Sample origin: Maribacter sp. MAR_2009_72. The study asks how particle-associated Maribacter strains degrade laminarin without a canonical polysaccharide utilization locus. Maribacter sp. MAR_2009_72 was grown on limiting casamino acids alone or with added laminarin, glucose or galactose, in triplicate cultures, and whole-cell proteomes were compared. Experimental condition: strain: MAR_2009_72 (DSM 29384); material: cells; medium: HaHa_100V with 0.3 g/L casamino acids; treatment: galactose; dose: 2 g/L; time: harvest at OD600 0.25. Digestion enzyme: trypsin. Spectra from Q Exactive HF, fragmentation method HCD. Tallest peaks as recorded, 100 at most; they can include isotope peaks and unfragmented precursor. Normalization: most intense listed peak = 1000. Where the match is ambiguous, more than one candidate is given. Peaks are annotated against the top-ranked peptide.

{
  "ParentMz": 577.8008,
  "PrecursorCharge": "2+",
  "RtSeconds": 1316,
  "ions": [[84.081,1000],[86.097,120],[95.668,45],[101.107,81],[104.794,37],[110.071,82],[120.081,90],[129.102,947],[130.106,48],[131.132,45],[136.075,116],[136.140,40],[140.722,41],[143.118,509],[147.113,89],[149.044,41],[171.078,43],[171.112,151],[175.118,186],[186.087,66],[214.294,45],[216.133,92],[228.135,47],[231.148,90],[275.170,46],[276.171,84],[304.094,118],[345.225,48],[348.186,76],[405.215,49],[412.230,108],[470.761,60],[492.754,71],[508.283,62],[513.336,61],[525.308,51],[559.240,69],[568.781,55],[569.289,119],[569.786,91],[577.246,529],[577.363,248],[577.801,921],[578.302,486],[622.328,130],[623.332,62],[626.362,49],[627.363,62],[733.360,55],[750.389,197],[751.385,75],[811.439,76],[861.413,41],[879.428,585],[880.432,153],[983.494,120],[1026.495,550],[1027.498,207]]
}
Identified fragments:
175.118: y1
345.225: y3
508.283: y4
622.328: y5
750.389: y6
879.428: y7
1026.495: y8
276.171: b2
405.215: b3
733.360: y6-NH3
861.413: y7-H2O
101.107: a1
569.289: p-NH3^2+
577.801: p^2+
84.081: imm K-NH3
120.081: imm F
136.075: imm Y
569.786: p-NH3^2+ isotope
578.302: p^2+ isotope
623.332: y5 isotope
880.432: y7 isotope
1027.498: y8 isotope
Potential peptides:
1. KFEQNYAVR - 99%
Mods: none; Elemental formula: C52H79N15O15; Calculated mass: 1153.5880 Da; Precursor mass error: -0.8 ppm